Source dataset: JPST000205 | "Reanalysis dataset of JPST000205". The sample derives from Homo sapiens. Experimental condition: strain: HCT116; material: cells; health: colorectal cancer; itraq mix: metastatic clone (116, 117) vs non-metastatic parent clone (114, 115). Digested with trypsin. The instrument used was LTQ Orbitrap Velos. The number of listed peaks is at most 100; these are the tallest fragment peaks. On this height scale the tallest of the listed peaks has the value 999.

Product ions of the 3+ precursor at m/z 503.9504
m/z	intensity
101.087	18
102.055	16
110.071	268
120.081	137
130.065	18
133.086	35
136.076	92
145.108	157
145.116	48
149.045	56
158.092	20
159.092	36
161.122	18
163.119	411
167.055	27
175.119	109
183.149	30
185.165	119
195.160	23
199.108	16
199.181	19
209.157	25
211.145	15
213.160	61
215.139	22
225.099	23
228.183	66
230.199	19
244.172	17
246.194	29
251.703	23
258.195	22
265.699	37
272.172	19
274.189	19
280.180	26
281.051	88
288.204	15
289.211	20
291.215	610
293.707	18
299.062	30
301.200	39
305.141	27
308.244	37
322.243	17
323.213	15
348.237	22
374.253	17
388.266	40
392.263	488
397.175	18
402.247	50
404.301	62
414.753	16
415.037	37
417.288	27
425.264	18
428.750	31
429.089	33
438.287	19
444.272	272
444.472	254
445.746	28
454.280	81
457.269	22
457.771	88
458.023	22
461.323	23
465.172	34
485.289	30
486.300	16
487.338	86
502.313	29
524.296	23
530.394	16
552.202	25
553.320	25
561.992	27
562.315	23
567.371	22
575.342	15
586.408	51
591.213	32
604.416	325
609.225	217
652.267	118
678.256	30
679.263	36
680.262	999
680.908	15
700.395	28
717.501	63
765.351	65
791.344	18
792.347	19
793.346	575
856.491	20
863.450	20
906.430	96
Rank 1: [+144.1021]-C[+57.0215]C[+57.0215]SGAIIVLTK[+144.1021] (confidence 0.99)
Elemental formula: C59[13C]6H116N16[15N]2O18S2
Calculated mass: 1508.8298 Da
Precursor mass error: -0.3 ppm
Explained intensity: 53%
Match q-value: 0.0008
From protein: Pyruvate kinase PKM (PKM, P14618)
Taxon: Homo sapiens
Observed mass: 1508.829 Da
Residues the ladder does not order: V8-L9
Marked peaks: 291.215 = y1, 392.263 = y2, 604.416 = y4, 717.501 = y5, 305.141 = b1, 465.172 = b2, 552.202 = b3, 609.225 = b4, 680.262 = b5, 793.346 = b6, 906.430 = b7, 274.189 = y1-NH3, 374.253 = y2-H2O, 487.338 = y3-H2O, 244.172 = y3-H2O++, 586.408 = y4-H2O, 293.707 = y4-H2O++, 591.213 = b4-H2O, 652.267 = a5, 765.351 = a6, 185.165 = int IV-CO, 213.160 = int IV, 215.139 = int LT